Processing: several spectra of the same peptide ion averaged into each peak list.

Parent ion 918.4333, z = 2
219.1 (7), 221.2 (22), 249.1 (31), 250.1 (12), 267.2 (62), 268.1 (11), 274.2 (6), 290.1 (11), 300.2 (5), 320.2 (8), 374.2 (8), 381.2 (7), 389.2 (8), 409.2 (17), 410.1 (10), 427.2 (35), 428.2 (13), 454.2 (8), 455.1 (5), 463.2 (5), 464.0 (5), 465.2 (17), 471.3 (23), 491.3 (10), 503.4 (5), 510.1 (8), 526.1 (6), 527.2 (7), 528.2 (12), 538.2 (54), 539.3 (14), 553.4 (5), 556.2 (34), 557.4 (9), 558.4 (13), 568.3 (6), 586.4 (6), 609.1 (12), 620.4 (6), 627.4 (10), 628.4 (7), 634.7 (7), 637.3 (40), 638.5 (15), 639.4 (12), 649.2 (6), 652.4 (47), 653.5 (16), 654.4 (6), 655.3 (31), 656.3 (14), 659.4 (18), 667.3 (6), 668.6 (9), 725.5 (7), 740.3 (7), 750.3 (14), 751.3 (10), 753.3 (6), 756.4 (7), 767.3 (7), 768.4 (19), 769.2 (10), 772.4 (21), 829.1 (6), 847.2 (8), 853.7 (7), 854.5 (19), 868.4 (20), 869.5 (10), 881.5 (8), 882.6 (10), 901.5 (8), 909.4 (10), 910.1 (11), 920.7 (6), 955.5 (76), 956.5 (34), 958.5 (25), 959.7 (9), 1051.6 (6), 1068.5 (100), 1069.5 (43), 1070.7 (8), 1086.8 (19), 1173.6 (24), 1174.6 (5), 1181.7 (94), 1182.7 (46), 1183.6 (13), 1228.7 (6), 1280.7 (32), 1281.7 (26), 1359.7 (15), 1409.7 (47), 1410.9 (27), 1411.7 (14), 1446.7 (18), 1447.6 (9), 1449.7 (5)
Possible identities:
1. EHC(cam)EVILSTDSQYVR | almost certain
Mods: carbamidomethylation on C3
Calculated mass: 1834.8520 Da
Fragment assignments:
- y9, 1068.5
- y10, 1181.7
- y8, 955.5
- b2, 267.2
- b4-H2O, 538.2
- y12, 1409.7
- y5, 652.4
- y10 iso1, 1182.7
- b5-H2O, 637.3
- b3, 427.2
- b4, 556.2
- y8 iso1, 956.5
- y11, 1280.7
- b2-H2O, 249.1
- b5, 655.3
- y12 iso1, 1410.9
- y11 iso1, 1281.7
- y7, 868.4
- b6, 768.4
- b3-H2O, 409.2
- y5 iso1, 653.5
- b4-H2O iso1, 539.3
- b5 iso1, 656.3
- b6-H2O, 750.3
- b3 iso1, 428.2
- a4, 528.2
- a5 or b11-H2O²⁺, 627.4
- y7 iso1, 869.5
- precursor-H2O²⁺, 909.4
- b4 iso1, 557.4
- b7, 881.5
- y6, 767.3
- y2, 274.2

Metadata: Species sampled: Escherichia coli. Fragmented using HCD. Fragment m/z values are accurate only to about 0.5.